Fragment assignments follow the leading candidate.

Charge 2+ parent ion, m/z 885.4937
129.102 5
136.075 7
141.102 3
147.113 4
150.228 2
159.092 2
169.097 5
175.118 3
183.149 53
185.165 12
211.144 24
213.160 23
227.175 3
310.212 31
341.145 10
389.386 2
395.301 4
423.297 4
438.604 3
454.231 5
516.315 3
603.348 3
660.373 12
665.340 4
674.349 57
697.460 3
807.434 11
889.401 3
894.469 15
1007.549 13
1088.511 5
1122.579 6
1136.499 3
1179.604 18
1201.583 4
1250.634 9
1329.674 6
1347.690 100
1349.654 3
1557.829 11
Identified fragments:
y1-H2O+: 129.10
internal-PA-CO: 141.10
y1+: 147.11
internal-PA: 169.10
internal-LP-CO: 183.15
a2+: 185.17
internal-LP: 211.14
b2+: 213.16
b3+: 310.21
internal-PAGD: 341.15
a4+: 395.30
b4+: 423.30
internal-PAGDL: 454.23
y5+: 516.32
y6+: 603.35
y7+: 660.37
y14-H2O++: 665.34
y14++: 674.35
y8+: 807.43
y9+: 894.47
y10+: 1007.55
y11+: 1122.58
y12+: 1179.60
y13+: 1250.63
y14-H2O+: 1329.67
y14+: 1347.69
y16+: 1557.83
Assignment: VLPIPAGDLSFGSGAQLK (confidence 99%)
Mods: none
Mass error: +0.3 ppm
Share of listed intensity explained: 91%
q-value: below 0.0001

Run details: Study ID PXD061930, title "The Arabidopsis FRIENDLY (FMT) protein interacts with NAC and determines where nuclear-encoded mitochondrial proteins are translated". The origin of the sample is Arabidopsis thaliana. Conditions of this sample: material: seedlings; time: 8 days growth, 6 h biotin labelling; medium: liquid medium; extract: streptavidin-purified biotinylated proteins, on-bead trypsin digest. Enzyme used for proteolysis: trypsin. Instrument used: Q Exactive Plus.